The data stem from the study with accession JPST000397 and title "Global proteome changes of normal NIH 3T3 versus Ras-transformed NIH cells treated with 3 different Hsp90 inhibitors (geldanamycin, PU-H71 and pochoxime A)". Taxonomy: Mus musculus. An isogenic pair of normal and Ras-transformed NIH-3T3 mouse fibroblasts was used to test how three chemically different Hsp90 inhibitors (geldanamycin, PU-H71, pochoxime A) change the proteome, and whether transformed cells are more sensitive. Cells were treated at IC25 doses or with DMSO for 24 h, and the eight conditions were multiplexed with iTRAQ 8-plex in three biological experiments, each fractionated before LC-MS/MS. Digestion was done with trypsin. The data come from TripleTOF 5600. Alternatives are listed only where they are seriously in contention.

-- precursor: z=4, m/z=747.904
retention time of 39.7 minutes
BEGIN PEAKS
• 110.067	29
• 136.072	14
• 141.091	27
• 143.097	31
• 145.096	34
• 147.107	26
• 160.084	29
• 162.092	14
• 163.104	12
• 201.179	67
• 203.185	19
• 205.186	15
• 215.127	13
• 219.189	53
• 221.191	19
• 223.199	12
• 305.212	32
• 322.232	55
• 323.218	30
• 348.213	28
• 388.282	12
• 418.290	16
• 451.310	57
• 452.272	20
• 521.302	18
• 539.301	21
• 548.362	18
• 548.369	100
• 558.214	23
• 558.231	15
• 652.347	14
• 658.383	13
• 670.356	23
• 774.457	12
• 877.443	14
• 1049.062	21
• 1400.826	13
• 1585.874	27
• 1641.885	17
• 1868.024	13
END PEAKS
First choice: [iTRAQ8plex]-FSMPSLK[iTRAQ8plex]GEGPELDVNMPK[iTRAQ8plex]
Reliability: fairly confident
PTMs: an iTRAQ 8-plex tag on the N-terminus, an iTRAQ 8-plex tag on K7 and an iTRAQ 8-plex tag on K19; Chemical formula: C112[13C]21H218N31[15N]3O38S2; Matched intensity: 32%; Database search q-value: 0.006; Source protein: AHNAK nucleoprotein (Ahnak, E9Q616); Location: 1005-1023; Precursor neutral mass: 2987.587 Da; Stretches of unproven order: P4-E9, G10-D14, V15-M17
Assigned peaks: 305.21 = whole tag, 451.31 = y1, 452.27 = b1, 521.30 = b2-18, 539.30 = b2, 548.37 = y2, 652.35 = b3-18, 670.36 = b3, 1049.06 = b14^2+, 1585.87 = b9